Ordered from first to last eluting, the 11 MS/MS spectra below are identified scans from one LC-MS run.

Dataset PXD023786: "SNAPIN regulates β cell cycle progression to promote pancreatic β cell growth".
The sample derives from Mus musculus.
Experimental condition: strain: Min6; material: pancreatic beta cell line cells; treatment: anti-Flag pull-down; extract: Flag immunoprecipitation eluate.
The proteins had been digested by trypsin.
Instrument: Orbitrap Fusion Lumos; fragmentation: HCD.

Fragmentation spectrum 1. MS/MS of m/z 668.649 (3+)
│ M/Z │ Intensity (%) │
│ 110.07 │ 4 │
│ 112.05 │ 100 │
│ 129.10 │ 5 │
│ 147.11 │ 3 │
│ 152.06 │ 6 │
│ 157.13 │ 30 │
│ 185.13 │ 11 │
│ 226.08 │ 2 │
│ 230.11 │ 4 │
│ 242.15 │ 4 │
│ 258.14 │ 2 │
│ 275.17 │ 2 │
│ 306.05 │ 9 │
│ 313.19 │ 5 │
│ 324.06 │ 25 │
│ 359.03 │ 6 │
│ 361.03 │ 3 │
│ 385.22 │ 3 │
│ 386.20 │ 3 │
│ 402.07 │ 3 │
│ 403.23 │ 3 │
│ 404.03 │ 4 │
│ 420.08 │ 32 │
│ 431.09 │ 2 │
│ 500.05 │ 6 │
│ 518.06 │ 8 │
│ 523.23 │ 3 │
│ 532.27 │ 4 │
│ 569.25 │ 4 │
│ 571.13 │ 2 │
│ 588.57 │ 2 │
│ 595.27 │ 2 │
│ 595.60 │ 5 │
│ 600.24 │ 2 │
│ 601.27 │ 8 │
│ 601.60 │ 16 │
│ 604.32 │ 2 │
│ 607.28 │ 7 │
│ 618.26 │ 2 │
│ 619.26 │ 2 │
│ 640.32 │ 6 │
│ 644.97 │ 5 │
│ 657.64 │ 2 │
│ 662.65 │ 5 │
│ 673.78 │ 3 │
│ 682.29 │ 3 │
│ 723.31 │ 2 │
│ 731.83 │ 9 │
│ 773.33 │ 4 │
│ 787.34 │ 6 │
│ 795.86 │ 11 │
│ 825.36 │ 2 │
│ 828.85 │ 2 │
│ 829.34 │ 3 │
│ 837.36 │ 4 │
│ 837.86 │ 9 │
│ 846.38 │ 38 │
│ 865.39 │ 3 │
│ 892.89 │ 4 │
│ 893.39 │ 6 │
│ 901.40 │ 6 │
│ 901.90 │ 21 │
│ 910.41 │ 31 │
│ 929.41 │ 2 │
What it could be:
1. ALQTQVQC[+57.0215]QQQHEQQK with a sodium ion in place of a proton (+21.982 Da) (unlocalised), 0.90
Fragment assignments:
mz,ion
110.07,Imm-H
129.10,y(1)-H2O
147.11,y(1)
157.13,a(2)
185.13,b(2)
230.11,int. QT
242.15,int. LQ
258.14,y(2)-NH3
275.17,y(2)
313.19,b(3)
385.22,y(3)-H2O
386.20,y(3)-NH3
403.23,y(3)
607.28,y(14)+++
618.26,y(9)++
644.97,y(15)+++
662.65,precursor-H2O+++
673.78,y(10)-NH3++
682.29,y(10)++
723.31,y(11)-NH3++
731.83,y(11)++
787.34,y(12)-NH3++
795.86,y(12)++
837.86,y(13)-NH3++
846.38,y(13)++
865.39,b(14)++
901.40,y(14)-H2O++
901.90,y(14)-NH3++
910.41,y(14)++
929.41,b(15)++

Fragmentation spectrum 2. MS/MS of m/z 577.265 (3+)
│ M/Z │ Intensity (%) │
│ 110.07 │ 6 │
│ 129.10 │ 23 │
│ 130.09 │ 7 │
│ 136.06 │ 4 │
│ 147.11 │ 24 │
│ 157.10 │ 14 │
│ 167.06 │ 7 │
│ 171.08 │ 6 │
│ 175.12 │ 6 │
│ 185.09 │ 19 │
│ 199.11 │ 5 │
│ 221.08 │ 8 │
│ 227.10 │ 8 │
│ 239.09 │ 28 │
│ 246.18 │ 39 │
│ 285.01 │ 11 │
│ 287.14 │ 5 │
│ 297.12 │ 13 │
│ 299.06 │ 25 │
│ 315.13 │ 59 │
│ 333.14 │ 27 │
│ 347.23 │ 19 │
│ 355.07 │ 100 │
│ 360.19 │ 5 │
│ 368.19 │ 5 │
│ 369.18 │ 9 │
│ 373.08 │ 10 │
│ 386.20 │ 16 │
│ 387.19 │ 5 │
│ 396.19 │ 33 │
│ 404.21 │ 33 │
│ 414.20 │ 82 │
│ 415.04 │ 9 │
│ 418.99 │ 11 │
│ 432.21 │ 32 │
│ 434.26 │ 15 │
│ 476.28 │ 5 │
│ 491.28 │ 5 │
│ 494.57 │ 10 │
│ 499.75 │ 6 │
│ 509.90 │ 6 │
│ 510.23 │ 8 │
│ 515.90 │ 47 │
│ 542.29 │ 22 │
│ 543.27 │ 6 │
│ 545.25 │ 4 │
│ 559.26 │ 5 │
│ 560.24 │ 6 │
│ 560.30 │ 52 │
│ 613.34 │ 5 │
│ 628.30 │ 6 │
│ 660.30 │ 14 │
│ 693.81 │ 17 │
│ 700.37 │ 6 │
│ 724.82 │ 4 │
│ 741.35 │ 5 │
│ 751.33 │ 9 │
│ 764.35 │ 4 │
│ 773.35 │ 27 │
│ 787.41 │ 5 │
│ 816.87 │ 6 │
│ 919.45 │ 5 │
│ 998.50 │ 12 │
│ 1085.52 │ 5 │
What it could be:
1. PSPESM[+15.9949]SPNSSHTLSR, 0.90
Chemical formula: C69H112N22O28S
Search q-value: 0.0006
Order taken from the database: S5-M6, P8-N9, T13-S15
Fragment assignments:
mz,ion
110.07,Imm-H
157.10,a(2)
175.12,y(1)
185.09,b(2)
476.28,y(4)
499.75,y(9)++
515.90,y(14)+++
543.27,y(10)++
613.34,y(5)
628.30,y(12)-CH4SO++
660.30,y(12)++
700.37,y(6)
724.82,y(13)++
741.35,y(14)-CH4SO++
764.35,y(14)-H2O++
773.35,y(14)++
787.41,y(7)
816.87,y(15)++
998.50,y(9)
1085.52,y(10)

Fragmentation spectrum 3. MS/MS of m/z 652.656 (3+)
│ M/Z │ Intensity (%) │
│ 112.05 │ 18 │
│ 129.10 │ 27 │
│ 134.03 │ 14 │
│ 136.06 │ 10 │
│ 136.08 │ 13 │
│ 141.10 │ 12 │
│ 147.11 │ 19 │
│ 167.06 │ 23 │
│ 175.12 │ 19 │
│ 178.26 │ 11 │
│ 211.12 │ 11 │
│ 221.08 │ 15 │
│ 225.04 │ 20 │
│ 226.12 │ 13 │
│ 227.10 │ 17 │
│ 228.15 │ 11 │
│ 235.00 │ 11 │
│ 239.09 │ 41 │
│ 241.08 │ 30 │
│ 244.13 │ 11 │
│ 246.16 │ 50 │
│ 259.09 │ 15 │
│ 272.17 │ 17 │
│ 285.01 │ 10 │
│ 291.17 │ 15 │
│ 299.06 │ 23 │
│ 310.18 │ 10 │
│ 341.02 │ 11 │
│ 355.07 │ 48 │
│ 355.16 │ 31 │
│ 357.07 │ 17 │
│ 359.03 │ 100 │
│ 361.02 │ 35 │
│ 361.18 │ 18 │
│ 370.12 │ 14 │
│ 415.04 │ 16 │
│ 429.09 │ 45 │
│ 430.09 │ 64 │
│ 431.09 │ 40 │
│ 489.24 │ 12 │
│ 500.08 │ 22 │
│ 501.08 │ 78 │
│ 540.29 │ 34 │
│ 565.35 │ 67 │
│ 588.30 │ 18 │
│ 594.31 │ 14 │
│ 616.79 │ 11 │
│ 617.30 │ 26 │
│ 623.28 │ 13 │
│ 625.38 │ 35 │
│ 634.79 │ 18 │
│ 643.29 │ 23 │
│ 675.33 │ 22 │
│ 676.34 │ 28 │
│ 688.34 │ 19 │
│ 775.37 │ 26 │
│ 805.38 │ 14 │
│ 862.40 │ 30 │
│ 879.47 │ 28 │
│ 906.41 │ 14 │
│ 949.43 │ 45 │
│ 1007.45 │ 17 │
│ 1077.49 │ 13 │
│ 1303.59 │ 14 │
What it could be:
1. ARPSQLPEQSSSAQQN[+0.9840]AR, 0.99
Chemical formula: C78H130N28O31
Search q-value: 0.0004
Order taken from the database: A1-R2, P3-Q5, P7-E8
Fragment assignments:
mz,ion
175.12,y(1)
211.12,b(2)-NH3
228.15,b(2)
246.16,y(2)
355.16,int. PEQ
361.18,y(3)
489.24,y(4)
540.29,b(5)
617.30,y(5)
643.29,y(12)-H2O++
688.34,y(6)
775.37,y(7)
862.40,y(8)
879.47,b(8)
949.43,y(9)
1077.49,y(10)
1303.59,y(12)

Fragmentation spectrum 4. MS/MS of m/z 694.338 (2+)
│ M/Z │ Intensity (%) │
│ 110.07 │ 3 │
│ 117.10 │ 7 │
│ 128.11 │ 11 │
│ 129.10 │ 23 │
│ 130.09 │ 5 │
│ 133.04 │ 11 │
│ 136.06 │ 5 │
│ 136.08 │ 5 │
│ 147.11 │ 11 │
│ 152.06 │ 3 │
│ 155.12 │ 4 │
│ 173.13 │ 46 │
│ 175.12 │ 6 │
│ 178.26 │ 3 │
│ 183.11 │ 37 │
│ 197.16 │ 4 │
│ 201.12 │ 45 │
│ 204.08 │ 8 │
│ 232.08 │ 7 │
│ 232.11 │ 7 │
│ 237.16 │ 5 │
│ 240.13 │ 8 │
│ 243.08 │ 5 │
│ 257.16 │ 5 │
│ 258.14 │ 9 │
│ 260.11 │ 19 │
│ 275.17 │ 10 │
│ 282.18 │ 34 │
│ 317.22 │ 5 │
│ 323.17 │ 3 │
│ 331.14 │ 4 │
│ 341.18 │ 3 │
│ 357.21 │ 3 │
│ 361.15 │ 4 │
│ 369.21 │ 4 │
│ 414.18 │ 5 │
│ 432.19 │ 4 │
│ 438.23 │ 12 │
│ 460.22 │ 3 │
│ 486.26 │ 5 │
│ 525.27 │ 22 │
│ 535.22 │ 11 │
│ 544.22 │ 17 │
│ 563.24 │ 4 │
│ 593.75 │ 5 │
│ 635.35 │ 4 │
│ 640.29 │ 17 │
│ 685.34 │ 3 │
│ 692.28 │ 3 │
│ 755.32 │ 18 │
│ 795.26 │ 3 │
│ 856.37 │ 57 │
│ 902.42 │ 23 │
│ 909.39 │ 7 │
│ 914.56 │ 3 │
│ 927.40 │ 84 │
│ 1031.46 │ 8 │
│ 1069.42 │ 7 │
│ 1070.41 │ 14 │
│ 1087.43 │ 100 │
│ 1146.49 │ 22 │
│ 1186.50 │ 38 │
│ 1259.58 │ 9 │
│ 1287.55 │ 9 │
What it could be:
1. KIDEPLEGSEDR, 0.90
Chemical formula: C57H94N16O24
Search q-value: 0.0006
Termini: one end was not made by the enzyme
Order taken from the database: P5-L6, G8-D11
Fragment assignments:
mz,ion
175.12,y(1)
357.21,b(3)
486.26,b(4)
563.24,y(5)
685.34,precursor-H2O++
692.28,y(6)
902.42,y(8)
1031.46,y(9)
1146.49,y(10)
1259.58,y(11)

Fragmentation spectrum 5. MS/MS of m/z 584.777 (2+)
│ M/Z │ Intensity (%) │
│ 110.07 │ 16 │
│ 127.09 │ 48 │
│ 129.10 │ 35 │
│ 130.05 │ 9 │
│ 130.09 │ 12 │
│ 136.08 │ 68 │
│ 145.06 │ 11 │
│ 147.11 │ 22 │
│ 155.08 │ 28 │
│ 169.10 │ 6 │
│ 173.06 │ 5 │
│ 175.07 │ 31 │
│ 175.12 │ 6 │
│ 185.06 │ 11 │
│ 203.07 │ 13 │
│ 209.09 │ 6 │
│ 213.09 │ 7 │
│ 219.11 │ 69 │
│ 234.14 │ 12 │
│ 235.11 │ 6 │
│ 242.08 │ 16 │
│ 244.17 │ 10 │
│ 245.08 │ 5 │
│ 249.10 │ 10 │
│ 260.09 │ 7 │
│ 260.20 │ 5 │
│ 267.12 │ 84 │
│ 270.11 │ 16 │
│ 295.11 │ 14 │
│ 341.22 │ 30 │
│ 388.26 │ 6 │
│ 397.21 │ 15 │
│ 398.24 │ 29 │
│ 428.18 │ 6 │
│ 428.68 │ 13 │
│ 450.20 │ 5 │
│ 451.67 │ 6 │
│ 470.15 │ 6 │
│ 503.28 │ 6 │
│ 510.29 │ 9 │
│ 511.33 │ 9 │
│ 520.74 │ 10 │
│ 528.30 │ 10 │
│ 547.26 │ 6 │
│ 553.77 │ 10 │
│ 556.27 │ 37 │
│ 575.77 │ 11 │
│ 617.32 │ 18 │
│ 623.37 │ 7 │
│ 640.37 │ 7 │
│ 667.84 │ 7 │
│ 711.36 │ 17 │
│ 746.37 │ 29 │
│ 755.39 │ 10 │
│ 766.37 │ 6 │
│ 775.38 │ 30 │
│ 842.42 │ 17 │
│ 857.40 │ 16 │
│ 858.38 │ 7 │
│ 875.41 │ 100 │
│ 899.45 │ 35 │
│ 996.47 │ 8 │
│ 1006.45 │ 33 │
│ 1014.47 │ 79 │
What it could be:
1. GPN[+0.9840]GSDELGPPK, 0.99
Chemical formula: C49H77N13O20
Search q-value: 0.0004
Order taken from the database: none
Fragment assignments:
mz,ion
127.09,a(2)
129.10,y(1)-H2O
130.09,y(1)-NH3
147.11,y(1)
155.08,b(2)
242.08,int. N[+0.9840]GS-H2O
244.17,y(2)
260.09,int. N[+0.9840]GS
270.11,b(3)
341.22,y(3)
397.21,int. ELGP
398.24,y(4)
511.33,y(5)
547.26,y(11)-H2O++
556.27,y(11)++
575.77,precursor-H2O++
640.37,y(6)
755.39,y(7)
842.42,y(8)
899.45,y(9)
996.47,y(10)-H2O
1014.47,y(10)

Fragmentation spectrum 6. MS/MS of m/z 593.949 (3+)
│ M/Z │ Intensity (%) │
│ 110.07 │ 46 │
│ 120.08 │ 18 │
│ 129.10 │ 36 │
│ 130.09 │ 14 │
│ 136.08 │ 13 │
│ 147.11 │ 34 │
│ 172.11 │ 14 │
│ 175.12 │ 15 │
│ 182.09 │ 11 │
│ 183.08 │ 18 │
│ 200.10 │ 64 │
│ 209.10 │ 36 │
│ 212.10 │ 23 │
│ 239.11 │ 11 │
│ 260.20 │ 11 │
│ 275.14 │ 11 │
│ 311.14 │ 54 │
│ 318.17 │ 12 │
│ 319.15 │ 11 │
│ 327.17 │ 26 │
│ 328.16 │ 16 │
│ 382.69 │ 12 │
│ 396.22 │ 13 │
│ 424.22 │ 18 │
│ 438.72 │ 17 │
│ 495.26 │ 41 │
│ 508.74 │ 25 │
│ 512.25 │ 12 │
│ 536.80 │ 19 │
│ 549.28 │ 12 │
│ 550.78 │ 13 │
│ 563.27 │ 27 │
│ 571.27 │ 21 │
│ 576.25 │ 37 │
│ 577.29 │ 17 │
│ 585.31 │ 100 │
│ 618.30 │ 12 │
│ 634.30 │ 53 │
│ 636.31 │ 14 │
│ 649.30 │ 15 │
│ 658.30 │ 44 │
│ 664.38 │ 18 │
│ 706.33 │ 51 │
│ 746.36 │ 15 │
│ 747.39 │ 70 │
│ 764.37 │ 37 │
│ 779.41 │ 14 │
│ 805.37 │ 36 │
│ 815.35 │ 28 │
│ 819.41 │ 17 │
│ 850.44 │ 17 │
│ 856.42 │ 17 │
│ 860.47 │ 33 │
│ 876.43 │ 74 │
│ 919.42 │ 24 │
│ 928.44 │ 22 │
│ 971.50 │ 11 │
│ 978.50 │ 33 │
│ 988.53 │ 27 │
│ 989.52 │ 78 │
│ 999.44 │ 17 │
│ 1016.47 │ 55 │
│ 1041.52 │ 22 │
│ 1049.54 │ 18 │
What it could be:
1. PVHSQSQPNFSSYSSK, 0.99
Chemical formula: C77H114N22O27
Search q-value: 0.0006
Order taken from the database: P1-Q5, S12-S15
Fragment assignments:
mz,ion
110.07,Imm-H
120.08,Imm-F
129.10,y(1)-H2O
130.09,y(1)-NH3
136.08,Imm-Y
147.11,y(1)
275.14,b(5)++
382.69,b(7)++
508.74,y(9)++
549.28,b(5)
571.27,y(5)
618.30,b(6)-H2O
636.31,b(6)
658.30,y(6)
746.36,b(7)-H2O
764.37,b(7)
805.37,y(7)
919.42,y(8)
999.44,y(9)-NH3
1016.47,y(9)

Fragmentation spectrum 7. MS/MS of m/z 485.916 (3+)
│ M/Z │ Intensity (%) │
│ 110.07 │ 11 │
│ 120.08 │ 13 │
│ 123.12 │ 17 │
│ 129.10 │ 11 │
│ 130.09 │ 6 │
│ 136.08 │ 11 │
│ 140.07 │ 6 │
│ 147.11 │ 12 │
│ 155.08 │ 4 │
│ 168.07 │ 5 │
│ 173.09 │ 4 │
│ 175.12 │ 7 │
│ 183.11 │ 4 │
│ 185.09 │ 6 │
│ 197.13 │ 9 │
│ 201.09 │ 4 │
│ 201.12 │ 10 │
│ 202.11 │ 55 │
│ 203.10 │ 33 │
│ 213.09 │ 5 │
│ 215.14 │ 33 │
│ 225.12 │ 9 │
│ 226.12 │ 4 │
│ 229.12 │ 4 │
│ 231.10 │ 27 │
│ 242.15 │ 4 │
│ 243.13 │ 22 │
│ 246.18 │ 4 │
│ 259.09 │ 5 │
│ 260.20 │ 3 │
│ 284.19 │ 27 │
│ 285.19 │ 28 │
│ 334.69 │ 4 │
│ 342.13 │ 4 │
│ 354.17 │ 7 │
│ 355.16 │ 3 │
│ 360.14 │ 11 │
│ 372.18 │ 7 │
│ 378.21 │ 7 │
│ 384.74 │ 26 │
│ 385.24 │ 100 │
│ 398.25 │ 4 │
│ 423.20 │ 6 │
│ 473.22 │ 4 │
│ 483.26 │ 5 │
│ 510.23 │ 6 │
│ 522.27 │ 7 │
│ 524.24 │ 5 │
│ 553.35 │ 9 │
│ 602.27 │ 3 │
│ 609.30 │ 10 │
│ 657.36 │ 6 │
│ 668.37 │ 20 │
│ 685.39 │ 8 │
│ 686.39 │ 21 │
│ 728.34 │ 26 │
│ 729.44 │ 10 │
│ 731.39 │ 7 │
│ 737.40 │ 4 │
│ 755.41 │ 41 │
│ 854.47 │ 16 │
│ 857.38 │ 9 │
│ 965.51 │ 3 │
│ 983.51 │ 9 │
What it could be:
1. TEELEVSN[+0.9840]GHLVK, 0.99
Chemical formula: C62H102N16O24
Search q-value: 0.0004
Order taken from the database: T1-E2, G9-L11
Fragment assignments:
mz,ion
110.07,Imm-H
129.10,y(1)-H2O
130.09,y(1)-NH3
147.11,y(1)
203.10,a(2)
213.09,b(2)-H2O
231.10,b(2)
246.18,y(2)
334.69,y(6)++
342.13,b(3)-H2O
354.17,int. EEL-H2O
360.14,b(3)
372.18,int. EEL
378.21,y(7)++
423.20,int. N[+0.9840]GHL
473.22,b(4)
483.26,y(9)-H2O++
553.35,y(5)
602.27,b(5)
668.37,y(6)
737.40,y(7)-H2O
755.41,y(7)
854.47,y(8)
965.51,y(9)-H2O
983.51,y(9)

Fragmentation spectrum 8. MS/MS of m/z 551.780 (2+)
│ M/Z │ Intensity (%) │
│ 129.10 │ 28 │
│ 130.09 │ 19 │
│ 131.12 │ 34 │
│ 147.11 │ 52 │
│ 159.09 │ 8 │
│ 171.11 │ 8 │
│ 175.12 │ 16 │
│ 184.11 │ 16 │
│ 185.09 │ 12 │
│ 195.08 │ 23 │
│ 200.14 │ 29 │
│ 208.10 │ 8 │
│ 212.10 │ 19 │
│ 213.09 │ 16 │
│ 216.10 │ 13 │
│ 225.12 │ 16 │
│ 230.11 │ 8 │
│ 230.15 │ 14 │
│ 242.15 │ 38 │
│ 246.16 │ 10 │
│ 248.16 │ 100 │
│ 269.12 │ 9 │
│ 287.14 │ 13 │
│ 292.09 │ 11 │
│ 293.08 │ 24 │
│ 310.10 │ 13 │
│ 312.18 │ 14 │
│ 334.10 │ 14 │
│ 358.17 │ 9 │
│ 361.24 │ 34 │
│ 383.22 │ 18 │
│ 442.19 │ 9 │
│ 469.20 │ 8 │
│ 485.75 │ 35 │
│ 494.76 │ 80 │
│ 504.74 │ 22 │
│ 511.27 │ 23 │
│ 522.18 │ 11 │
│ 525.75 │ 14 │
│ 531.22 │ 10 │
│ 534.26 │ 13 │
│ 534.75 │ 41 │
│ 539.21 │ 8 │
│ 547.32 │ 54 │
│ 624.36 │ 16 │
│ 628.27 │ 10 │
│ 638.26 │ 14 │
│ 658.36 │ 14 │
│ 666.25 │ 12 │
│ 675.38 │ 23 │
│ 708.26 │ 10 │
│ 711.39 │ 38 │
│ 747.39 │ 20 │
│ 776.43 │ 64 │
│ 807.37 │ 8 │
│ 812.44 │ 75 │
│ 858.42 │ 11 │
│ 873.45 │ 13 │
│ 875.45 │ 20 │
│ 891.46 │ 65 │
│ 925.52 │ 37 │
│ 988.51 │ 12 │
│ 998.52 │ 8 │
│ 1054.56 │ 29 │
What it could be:
1. NPDTQWITK, 0.99
Chemical formula: C49H75N13O16
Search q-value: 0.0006
Order taken from the database: none
Fragment assignments:
mz,ion
129.10,y(1)-H2O
130.09,y(1)-NH3
147.11,y(1)
159.09,Imm-W
184.11,a(2)
185.09,int. PD-CO
195.08,b(2)-NH3
212.10,b(2)
213.09,int. PD
230.11,int. TQ
230.15,y(2)-H2O
248.16,y(2)
310.10,b(3)-NH3
361.24,y(3)
442.19,int. PDTQ
485.75,y(8)-H2O++
494.76,y(8)++
531.22,int. DTQW
539.21,b(5)-NH3
547.32,y(4)
628.27,int. PDTQW
658.36,y(5)-NH3
675.38,y(5)
776.43,y(6)
873.45,y(7)-H2O
891.46,y(7)
988.51,y(8)

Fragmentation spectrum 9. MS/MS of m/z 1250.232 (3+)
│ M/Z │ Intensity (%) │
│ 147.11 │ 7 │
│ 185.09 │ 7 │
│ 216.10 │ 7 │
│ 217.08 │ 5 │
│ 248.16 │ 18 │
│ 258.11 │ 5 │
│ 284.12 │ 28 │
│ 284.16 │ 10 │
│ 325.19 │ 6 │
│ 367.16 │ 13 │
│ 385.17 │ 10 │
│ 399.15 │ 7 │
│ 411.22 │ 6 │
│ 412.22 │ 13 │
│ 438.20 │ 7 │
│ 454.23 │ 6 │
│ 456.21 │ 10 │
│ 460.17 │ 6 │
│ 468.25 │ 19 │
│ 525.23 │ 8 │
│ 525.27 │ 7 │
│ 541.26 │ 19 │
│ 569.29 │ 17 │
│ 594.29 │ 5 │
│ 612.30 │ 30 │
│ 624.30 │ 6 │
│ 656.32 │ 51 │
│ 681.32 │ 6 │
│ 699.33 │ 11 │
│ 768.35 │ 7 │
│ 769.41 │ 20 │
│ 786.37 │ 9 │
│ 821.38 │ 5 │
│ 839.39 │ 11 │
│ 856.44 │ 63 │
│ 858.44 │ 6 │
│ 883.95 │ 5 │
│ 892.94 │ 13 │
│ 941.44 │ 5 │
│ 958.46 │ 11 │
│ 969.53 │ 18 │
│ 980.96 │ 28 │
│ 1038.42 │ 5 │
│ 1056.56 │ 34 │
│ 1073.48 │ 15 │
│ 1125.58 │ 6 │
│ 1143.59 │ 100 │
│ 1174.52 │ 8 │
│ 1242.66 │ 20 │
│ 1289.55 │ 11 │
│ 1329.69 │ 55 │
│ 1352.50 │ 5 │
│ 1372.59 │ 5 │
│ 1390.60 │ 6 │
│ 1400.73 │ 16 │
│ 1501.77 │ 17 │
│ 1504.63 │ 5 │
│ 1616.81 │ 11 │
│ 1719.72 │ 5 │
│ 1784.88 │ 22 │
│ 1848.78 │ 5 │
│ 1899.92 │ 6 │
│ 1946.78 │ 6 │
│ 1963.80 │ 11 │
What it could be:
1. SPVQEASSATDTDTNSQEDPADTASVSSLSLSTGYTK at M+1, 0.99
Chemical formula: C152H243N41O69
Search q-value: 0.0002
Order taken from the database: S1-P2, A9-T10, S16-Q17, P20-A21
Fragment assignments:
mz,ion
147.11,y(1)
185.09,b(2)
216.10,int. TN
217.08,int. TD
248.16,y(2)
258.11,int. QE
284.12,int. DPA
284.16,b(3)
325.19,int. PVQ
385.17,int. PADT
399.15,int. DPAD
411.22,y(3)
412.22,b(4)
454.23,int. PVQE
456.21,int. PADTA
460.17,int. SQED
468.25,y(4)
525.27,int. PVQEA
541.26,b(5)
569.29,y(5)
594.29,b(6)-H2O
612.30,b(6)
656.32,y(6)
681.32,b(7)-H2O
699.33,b(7)
768.35,b(8)-H2O
769.41,y(7)
786.37,b(8)
839.39,b(9)-H2O
856.44,y(8)
883.95,y(18)-H2O++
892.94,y(18)++
958.46,b(10)
969.53,y(9)
1056.56,y(10)
1073.48,b(11)
1125.58,y(11)-H2O
1143.59,y(11)
1174.52,b(12)
1242.66,y(12)
1289.55,b(13)
1329.69,y(13)
1372.59,b(14)-H2O
1390.60,b(14)
1400.73,y(14)
1501.77,y(15)
1504.63,b(15)
1616.81,y(16)
1719.72,b(17)
1784.88,y(18)
1848.78,b(18)
1899.92,y(19)
1946.78,b(19)-NH3
1963.80,b(19)

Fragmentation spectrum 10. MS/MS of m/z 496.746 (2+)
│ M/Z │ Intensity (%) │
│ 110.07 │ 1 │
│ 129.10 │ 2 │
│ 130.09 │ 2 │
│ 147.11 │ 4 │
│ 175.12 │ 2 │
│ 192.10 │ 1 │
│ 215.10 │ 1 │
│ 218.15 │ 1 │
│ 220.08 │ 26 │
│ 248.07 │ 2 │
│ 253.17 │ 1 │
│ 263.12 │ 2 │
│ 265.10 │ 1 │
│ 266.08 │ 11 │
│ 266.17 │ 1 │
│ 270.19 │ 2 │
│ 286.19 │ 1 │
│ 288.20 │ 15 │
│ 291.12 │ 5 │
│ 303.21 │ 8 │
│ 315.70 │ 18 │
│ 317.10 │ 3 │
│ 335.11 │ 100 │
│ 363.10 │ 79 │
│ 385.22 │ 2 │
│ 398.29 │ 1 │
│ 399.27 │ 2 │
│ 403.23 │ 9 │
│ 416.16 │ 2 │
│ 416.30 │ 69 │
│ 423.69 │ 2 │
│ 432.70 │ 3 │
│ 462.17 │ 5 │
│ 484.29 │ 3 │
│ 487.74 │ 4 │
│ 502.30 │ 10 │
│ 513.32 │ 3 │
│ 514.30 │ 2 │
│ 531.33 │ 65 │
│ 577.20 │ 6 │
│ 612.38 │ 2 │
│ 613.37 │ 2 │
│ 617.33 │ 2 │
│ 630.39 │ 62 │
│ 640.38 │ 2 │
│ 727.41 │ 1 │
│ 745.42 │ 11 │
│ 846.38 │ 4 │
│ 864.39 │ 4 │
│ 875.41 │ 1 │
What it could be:
1. MSNEDIKR, 0.95
Chemical formula: C39H69N13O15S
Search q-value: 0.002
Termini: one end was not made by the enzyme
Order taken from the database: M1-E4
Fragment assignments:
mz,ion
175.12,y(1)
266.17,y(4)++
286.19,y(2)-NH3
303.21,y(2)
398.29,y(3)-H2O
399.27,y(3)-NH3
416.30,y(3)
462.17,b(4)
487.74,precursor-H2O++
513.32,y(4)-H2O
514.30,y(4)-NH3
531.33,y(4)
577.20,b(5)

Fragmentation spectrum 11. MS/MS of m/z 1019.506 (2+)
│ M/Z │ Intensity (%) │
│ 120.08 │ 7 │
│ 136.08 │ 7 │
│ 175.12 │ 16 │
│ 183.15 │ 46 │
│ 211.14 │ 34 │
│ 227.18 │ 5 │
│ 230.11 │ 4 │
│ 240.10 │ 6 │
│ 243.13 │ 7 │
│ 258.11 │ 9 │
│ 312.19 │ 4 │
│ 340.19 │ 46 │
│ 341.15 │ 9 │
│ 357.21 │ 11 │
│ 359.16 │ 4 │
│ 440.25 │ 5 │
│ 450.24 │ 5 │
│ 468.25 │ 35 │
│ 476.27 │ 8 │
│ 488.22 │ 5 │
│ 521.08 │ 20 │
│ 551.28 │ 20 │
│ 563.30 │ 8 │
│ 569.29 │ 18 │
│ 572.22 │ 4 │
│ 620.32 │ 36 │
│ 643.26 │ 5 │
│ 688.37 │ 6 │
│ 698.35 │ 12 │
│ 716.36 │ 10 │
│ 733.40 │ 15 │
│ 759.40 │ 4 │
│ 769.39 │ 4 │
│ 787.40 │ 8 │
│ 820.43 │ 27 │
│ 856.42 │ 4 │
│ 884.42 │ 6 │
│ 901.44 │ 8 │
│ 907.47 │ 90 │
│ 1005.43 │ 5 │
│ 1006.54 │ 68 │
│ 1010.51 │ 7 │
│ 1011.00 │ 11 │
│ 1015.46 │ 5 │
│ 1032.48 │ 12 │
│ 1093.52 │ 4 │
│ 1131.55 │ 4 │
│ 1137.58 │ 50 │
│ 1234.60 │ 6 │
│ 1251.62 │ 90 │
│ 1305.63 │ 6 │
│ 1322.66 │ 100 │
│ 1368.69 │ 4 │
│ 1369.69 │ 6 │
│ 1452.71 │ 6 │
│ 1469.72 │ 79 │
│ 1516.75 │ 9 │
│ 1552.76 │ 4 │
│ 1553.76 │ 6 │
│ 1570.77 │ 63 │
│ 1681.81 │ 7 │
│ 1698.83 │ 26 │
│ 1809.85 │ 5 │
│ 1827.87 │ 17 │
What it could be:
1. PLEQTFANMVSSLGSGMIR, 0.99
Chemical formula: C87H144N24O28S2
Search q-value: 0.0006
Order taken from the database: P1-L2, G16-I18
Fragment assignments:
mz,ion
120.08,Imm-F
175.12,y(1)
183.15,a(2)
211.14,b(2)
230.11,int. QT
240.10,int. EQ-H2O
243.13,int. LE
258.11,int. EQ
312.19,a(3)
340.19,b(3)
341.15,int. EQT-H2O
359.16,int. EQT
440.25,a(4)
450.24,b(4)-H2O
468.25,b(4)
476.27,y(4)
551.28,b(5)-H2O
563.30,y(5)
569.29,b(5)
620.32,y(6)
688.37,a(6)
698.35,b(6)-H2O
716.36,b(6)
733.40,y(7)
759.40,a(7)
769.39,b(7)-H2O
787.40,b(7)
820.43,y(8)
884.42,b(8)-NH3
901.44,b(8)
907.47,y(9)
1006.54,y(10)
1010.51,precursor-H2O++
1011.00,precursor-NH3++
1015.46,b(9)-NH3
1032.48,b(9)
1131.55,b(10)
1137.58,y(11)
1234.60,y(12)-NH3
1251.62,y(12)
1322.66,y(13)
1452.71,y(14)-NH3
1469.72,y(14)
1552.76,y(15)-H2O
1553.76,y(15)-NH3
1570.77,y(15)
1681.81,y(16)-NH3
1698.83,y(16)
1809.85,y(17)-H2O
1827.87,y(17)